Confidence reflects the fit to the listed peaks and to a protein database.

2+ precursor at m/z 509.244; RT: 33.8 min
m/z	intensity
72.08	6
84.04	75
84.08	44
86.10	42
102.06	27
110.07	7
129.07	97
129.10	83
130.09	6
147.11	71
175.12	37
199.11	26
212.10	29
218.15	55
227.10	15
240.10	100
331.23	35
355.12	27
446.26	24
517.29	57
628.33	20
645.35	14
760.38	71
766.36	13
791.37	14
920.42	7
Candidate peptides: {"EQDQADLAK": "secure, 99%"}
Calculated mass: 1016.4775 Da
Bond coverage: 7 of 8
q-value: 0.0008
Protein match: Peptidase, M23/M37 family (PP_5057, Q88CX3)
Location: 220-228
Order taken from the database: E1-Q2
Peak assignments: 84.04 (imm. E-H2O), 84.08 (imm. K-NH3), 86.10 (imm. L/I), 102.06 (a1), 129.10 (y1-H2O), 130.09 (y1-NH3), 147.11 (y1), 218.15 (y2), 240.10 (b2-H2O), 331.23 (y3), 355.12 (b3-H2O), 446.26 (y4), 517.29 (y5), 628.33 (y6-NH3), 645.35 (y6), 760.38 (y7)

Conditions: Sample species: Pseudomonas putida KT2440. Conditions of this sample: strain: PaW85 (KT2440 isogenic); material: whole cells; genotype: wild type; medium: M9 glucose + casamino acids; time: mid-log phase. Protease for the digest: trypsin. The data come from LTQ Orbitrap XL.